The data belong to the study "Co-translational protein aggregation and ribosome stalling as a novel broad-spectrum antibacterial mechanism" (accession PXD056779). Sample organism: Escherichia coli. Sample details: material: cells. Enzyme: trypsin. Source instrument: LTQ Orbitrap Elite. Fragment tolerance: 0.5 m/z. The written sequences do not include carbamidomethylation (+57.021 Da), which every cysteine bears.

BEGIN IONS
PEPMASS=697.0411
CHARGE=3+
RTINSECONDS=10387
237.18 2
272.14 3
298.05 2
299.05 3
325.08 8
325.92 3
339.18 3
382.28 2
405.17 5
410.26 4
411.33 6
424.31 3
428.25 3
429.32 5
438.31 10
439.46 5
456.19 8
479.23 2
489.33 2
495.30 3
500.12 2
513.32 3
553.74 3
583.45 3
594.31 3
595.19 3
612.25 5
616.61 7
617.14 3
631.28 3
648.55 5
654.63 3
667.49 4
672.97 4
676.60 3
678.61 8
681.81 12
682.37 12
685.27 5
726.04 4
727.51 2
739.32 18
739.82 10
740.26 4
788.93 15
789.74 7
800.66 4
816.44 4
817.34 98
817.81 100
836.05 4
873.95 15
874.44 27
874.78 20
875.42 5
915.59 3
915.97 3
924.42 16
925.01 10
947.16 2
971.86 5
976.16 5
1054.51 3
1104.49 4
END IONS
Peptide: AGLTLGVDPLGGSGIEYWKR [90%]
Chemical formula: C95H149N25O28 | Mass error: +0.5 ppm | Intensity explained: 41% | Backbone bonds with an ion: 7 of 19 | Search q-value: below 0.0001 | Protein: Phosphoglucomutase (pgm, P36938) | Position in protein: 227-246 | Protein's organism: Escherichia coli | Order not shown by the fragments: A1-L3, P9-Y17, W18-R20
Explained peaks: 489.33: y3, 681.81: y12^2, 739.32: y13^2, 788.93: y14^2, 817.81: y15^2, 874.44: y16^2, 924.42: y17^2, 456.19: b5, 513.32: b6, 612.25: b7, 727.51: b8, 325.08: b4-H2O, 438.31: b5-H2O, 495.30: b6-H2O, 594.31: b7-H2O